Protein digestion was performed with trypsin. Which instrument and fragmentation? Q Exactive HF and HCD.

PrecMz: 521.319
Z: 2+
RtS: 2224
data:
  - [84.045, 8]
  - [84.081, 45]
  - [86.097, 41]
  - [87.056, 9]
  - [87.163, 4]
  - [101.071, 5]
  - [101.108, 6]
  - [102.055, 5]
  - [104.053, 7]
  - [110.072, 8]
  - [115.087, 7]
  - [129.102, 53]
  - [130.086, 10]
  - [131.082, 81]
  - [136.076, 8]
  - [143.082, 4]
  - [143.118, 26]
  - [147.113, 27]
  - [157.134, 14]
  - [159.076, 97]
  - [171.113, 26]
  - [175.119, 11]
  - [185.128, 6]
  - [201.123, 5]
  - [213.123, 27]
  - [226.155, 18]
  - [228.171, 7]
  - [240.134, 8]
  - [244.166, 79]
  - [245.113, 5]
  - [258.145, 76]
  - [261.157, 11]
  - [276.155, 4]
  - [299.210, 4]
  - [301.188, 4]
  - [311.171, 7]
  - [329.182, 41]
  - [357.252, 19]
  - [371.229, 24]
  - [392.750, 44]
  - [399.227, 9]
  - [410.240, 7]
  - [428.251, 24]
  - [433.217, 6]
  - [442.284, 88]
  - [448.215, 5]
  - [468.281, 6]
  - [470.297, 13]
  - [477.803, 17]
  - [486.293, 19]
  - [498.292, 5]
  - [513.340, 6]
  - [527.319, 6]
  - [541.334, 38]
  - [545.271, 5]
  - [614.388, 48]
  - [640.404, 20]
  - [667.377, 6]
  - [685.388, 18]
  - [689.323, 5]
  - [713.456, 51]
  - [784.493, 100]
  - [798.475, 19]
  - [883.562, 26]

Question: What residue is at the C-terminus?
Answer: K = lysine.

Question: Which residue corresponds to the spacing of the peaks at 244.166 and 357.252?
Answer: The difference is 113.086, which corresponds to leucine or isoleucine (L/I), residue mass 113.084.

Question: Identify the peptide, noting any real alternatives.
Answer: SAVAVKELPK
Confidence in the match: 99%

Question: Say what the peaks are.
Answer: y1 147.113, y2 244.166, y3 357.252, y4 486.293, y5 614.388, y6 713.456, y7 784.493, y7++ 392.750, y8 883.562, y8++ 442.284, y9++ 477.803, b2 159.076, b3 258.145, b4 329.182, b5 428.251, b7 685.388, b8 798.475, y1-H2O 129.102, y1-NH3 130.086, y2-H2O 226.155, y4-H2O 468.281, b3-H2O 240.134, b4-H2O 311.171, b5-H2O 410.240, b7-H2O 667.377, a2 131.082, a4 301.188, internal AV-CO 143.118, internal AV 171.113, internal VK 228.171, internal AVK 299.210, internal KEL 371.229, internal VKEL 470.297, immonium E-H2O 84.045, immonium K-NH3 84.081, immonium L/I 86.097, immonium K 101.108, immonium E 102.055

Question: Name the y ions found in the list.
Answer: y1, y2, y3, y4, y5, y6, y7, y8 and y9.